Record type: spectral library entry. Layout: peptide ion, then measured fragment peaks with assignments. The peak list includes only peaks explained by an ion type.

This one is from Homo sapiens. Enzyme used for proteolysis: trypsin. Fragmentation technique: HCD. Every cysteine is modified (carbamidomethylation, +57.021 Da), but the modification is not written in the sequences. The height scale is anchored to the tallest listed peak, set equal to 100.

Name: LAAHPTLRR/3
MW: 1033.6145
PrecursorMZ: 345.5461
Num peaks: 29
157.108 2 y1-H2O
157.133 19 a2
175.119 16 y1
181.108 6 internal-AH-CO
185.128 12 b2
186.134 1 b2 13C
209.103 22 internal-AH
235.118 2 internal-HP
260.492 8 y6+++
280.140 13 internal-AAH
284.172 6 y7+++
307.850 8 y8+++
312.701 2 y5-H2O++
313.192 2 y5-NH3++
321.705 37 y5++
381.229 4 y6-H2O++
381.723 4 y6-NH3++
390.235 22 y6++
416.748 1 y7-H2O++
417.242 2 y7-NH3++
425.753 50 y7++
452.265 3 y8-H2O++
452.759 8 y8-NH3++
461.272 100 y8++
468.292 6 internal-PTLR
545.353 3 y4
624.392 4 y5-H2O
625.377 15 y5-NH3
642.404 34 y5
Posterior probability: 99%